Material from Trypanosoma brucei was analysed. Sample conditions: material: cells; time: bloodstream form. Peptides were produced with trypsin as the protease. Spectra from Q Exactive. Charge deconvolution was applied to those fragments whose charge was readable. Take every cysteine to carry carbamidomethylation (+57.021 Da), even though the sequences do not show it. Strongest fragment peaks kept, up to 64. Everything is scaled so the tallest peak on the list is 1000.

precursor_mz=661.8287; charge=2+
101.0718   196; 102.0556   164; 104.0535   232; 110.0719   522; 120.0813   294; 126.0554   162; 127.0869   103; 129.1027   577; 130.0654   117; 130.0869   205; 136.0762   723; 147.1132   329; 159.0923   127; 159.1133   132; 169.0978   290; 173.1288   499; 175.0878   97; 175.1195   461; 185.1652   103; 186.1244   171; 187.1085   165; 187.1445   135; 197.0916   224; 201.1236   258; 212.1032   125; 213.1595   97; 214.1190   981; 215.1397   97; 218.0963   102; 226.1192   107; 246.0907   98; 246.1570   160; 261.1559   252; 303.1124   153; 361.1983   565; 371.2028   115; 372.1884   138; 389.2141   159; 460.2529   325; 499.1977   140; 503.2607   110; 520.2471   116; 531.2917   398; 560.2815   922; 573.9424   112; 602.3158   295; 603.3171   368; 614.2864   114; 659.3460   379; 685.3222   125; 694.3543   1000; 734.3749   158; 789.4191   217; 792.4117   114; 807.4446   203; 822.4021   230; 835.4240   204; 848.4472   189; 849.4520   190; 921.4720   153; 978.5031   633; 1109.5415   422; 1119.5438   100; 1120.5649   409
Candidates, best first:
#1 VNMGNIYAAQNK, 99%
Mods: none | Monoisotopic mass: 1321.6449 Da | Intensity explained: 45% | Source protein: Intraflagellar transport protein IFT88, putative (Tb11.55.0006, Q386Y0) | Position in protein: 240-251 | Protein's organism: Trypanosoma brucei | Stretches of unproven order: V1-N2
Fragment ions: 694.3543 -> y6, 214.1190 -> b2, 136.0762 -> imm Y, 978.5031 -> y9, 129.1027 -> y1-H2O, 1109.5415 -> y10, 531.2917 -> y5, 147.1132 -> y1, 460.2529 -> y4, 261.1559 -> y2, 104.0535 -> imm M, 197.0916 -> b2-NH3, 130.0869 -> y1-NH3, 807.4446 -> y7, 101.0718 -> imm Q, 186.1244 -> a2, 389.2141 -> y3, 921.4720 -> y8, 303.1124 -> internal NMG, 499.1977 -> b5-NH3, 372.1884 -> y3-NH3, 371.2028 -> y3-H2O